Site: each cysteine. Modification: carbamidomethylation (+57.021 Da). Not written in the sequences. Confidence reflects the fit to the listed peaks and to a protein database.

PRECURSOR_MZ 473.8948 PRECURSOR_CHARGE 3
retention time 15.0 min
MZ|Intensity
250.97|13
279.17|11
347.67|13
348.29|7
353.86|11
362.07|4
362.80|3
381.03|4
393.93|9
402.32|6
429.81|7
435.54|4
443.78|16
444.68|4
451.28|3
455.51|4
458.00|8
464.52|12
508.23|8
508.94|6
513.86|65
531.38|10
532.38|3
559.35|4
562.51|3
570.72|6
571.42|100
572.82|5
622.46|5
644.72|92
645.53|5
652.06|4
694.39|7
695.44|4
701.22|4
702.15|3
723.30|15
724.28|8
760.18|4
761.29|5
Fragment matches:
ion	m/z
a2	250.97
b2	279.17
y9(2+)	513.86
y5	559.35
y10(2+)	571.42
y11(2+)	644.72
Candidate: MFDPNQKPDTAR (90%)
Monoisotopic mass: 1418.6612 Da; Error: +0.9 ppm; Matched intensity: 56%; Backbone bonds with an ion: 4 of 11; From protein: Glutamate decarboxylase (Amuc_0372, B2UN99)

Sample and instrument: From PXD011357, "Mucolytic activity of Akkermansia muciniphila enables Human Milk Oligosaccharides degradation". The sample material stems from Akkermansia muciniphila ATCC BAA-835. Recorded for this sample: strain: Muc T (ATCC BAA-835); material: cells; genotype: wild type; medium: basal medium with 0.5% purified mucin; time: 15 h. Digest: trypsin. Setup: LTQ Orbitrap, CID. Fragment m/z values are accurate only to about 0.5.